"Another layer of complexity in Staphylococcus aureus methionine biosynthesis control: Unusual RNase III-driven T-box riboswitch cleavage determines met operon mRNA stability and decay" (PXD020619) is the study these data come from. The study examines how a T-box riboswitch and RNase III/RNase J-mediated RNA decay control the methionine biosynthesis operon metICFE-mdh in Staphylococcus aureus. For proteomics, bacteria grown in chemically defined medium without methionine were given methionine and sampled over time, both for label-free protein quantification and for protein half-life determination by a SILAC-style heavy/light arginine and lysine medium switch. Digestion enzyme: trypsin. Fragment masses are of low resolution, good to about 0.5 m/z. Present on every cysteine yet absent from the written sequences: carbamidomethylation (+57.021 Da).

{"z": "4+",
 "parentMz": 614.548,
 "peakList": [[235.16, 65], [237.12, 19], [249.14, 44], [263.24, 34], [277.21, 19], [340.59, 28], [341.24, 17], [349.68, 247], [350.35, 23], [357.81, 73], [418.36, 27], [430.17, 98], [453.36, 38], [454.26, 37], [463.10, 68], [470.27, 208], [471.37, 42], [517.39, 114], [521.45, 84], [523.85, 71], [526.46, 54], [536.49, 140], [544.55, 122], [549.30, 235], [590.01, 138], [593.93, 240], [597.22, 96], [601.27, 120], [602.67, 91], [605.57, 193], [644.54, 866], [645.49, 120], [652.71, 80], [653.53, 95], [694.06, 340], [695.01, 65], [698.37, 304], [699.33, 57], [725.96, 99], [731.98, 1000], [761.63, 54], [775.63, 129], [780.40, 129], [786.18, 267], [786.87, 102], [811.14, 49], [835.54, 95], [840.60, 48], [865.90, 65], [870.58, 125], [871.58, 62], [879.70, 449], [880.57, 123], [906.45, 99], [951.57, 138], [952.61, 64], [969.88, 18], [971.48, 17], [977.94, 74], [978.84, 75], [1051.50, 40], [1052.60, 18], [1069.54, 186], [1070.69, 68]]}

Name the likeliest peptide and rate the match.
VYTHFEEYVTDHVHPMTALR(+10.01)
Conf.: confident, 99%

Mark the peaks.
y18+++ 731.98 | y11++ 644.54 | b14++ 879.70 | y12++ 694.06 | y6 698.37 | y19+++ 786.18 | y6++ 349.68 | y10++ 593.93 | y4 470.27 | b8 1069.54 | y9++ 536.49 | y13++ 775.63 | b14-H2O++ 870.58 | y5 601.27 | y13+++ 517.39 | b7 906.45 | y11+++ 430.17 | y7 835.54 | y16++ 977.94 | b8 isotope 1070.69 | y12+++ 463.10 | a2 235.16 | y6 isotope 699.33 | b12++ 761.63 | b13++ 811.14 | y4 isotope 471.37 | b8-H2O 1051.50 | b2 263.24 | y7++ 418.36 | b8-H2O isotope 1052.60

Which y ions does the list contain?
y4, y5, y6, y7, y9, y10, y11, y12, y13, y16, y18 and y19.